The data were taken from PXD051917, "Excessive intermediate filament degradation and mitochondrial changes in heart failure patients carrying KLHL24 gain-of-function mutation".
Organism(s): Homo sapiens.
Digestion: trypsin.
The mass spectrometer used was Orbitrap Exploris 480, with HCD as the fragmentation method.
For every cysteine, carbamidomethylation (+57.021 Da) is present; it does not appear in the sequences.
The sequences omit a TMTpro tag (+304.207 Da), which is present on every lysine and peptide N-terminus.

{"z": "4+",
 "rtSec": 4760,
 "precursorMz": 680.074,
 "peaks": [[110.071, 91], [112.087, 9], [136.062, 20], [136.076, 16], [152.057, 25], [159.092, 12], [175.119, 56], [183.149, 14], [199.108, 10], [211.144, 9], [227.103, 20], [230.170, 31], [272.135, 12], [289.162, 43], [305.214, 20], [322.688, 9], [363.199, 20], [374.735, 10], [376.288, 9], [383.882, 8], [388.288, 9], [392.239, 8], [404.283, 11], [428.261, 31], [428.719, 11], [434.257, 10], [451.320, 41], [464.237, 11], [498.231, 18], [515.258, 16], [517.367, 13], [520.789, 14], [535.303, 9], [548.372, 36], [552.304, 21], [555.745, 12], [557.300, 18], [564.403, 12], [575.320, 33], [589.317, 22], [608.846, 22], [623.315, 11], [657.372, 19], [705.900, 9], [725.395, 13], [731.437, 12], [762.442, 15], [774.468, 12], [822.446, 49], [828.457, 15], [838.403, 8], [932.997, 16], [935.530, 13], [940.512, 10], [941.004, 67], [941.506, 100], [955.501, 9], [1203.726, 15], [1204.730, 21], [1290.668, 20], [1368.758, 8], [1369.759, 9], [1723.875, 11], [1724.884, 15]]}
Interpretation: ETHCYDPGSNTWHTLADGPVR [very likely, 90%]
Elemental formula: C111[13C]7H174N32[15N]2O38S | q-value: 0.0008 | Organism: Homo sapiens | Measured neutral mass: 2716.267 Da
Ion assignments: 110.071 Imm-H, 112.087 Imm-R-NH3, 136.076 Imm-Y, 159.092 Imm-W, 175.119 y1, 305.214 tag ion, 428.261 y4, 434.257 b1, 498.231 b5++, 535.303 b2, 555.745 b6++, 828.457 y8